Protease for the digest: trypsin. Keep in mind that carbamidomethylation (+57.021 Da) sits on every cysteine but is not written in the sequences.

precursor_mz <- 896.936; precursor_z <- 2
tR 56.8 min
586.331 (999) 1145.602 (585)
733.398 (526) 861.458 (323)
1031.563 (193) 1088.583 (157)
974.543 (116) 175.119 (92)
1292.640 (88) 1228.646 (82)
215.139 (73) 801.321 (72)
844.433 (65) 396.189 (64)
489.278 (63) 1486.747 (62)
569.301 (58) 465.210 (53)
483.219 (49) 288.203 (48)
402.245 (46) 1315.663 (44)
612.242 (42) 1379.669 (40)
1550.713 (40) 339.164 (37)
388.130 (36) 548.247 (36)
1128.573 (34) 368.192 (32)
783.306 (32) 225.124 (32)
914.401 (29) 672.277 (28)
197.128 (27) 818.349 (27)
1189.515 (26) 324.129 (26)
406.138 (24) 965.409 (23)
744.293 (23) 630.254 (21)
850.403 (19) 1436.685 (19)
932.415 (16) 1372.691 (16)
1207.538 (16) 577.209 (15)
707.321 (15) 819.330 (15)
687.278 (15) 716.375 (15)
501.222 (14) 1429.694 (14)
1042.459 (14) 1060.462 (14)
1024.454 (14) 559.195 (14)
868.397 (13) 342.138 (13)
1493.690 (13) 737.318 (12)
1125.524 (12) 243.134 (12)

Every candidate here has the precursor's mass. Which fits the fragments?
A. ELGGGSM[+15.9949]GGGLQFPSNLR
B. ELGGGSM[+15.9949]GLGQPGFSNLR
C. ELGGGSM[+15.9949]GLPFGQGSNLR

Candidate A. b and y ions with a match: 19 for A, 13 for B and 13 for C.

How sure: confident
Ion assignments: y1 (175.119), a2 (215.139), b2-H2O (225.124), b2 (243.134), y2 (288.203), b4-H2O (339.164), b5-H2O (396.189), y3 (402.245), b6-H2O (483.219), y4 (489.278), y5-NH3 (569.301), y5 (586.331), b7-H2O (630.254), b8-H2O (687.278), y6-NH3 (716.375), y6 (733.398), b9-H2O (744.293), b10-H2O (801.321), b10 (819.330), y7-NH3 (844.433), y7 (861.458), b11-H2O (914.401), b11 (932.415), y8 (974.543), y9 (1031.563), b12-H2O (1042.459), b12 (1060.462), y10 (1088.583), y11-NH3 (1128.573), y11 (1145.602), b13-H2O (1189.515), b13 (1207.538), y12-CH4SO (1228.646), y12 (1292.640), y14-CH4SO (1372.691), y13 (1379.669), y14 (1436.685), y16-CH4SO (1486.747)